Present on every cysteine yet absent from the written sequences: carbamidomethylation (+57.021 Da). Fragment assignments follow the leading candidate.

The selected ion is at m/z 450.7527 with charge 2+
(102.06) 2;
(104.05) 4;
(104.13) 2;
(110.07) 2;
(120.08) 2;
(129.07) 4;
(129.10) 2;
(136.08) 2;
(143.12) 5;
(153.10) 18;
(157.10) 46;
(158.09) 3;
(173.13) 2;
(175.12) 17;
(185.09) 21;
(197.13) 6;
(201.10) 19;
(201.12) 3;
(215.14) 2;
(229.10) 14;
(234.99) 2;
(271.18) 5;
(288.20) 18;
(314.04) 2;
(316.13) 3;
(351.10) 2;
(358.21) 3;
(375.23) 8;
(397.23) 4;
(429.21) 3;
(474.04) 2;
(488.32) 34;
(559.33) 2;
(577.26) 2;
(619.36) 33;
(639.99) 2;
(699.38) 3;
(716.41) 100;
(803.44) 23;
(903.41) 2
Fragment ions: y1 +R at 175.12; y2 +I at 288.20; y3 +S at 375.23; y4 +L at 488.32; y5 +M at 619.36; y6 +P at 716.41; y7 +S at 803.44; b2 +PS at 185.09; y1-17 at 158.09; y2-17 at 271.18; y3-17 at 358.21; y6-17 at 699.38; a2 at 157.10; int. LS-28 at 173.13; int. PM-28 at 201.10; int. LS at 201.12; int. PM at 229.10; int. SPM at 316.13; int. SPML at 429.21; immonium M at 104.05
Best candidate: PSPMLSIR (0.99)
Mods: none
Formula: C39H69N11O11S
Theoretical neutral mass: 899.4899 Da
Precursor mass error: +1.1 ppm
Backbone bonds with an ion: 7 of 7
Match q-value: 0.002
Observed mass: 899.491 Da
Residues the ladder does not order: none

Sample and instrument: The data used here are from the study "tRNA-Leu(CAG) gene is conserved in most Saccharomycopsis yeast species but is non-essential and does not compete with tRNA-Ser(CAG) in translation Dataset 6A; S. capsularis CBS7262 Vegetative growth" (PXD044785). The sample material stems from Saccharomycopsis capsularis. The sample: strain: CBS7262; material: cells; time: vegetative growth, 3 days; medium: YPD agar. The digest was prepared with trypsin. The mass spectrometer was Q Exactive. Peaks come from MaxQuant's processed lists, in which most multiply charged fragments are given as 1+.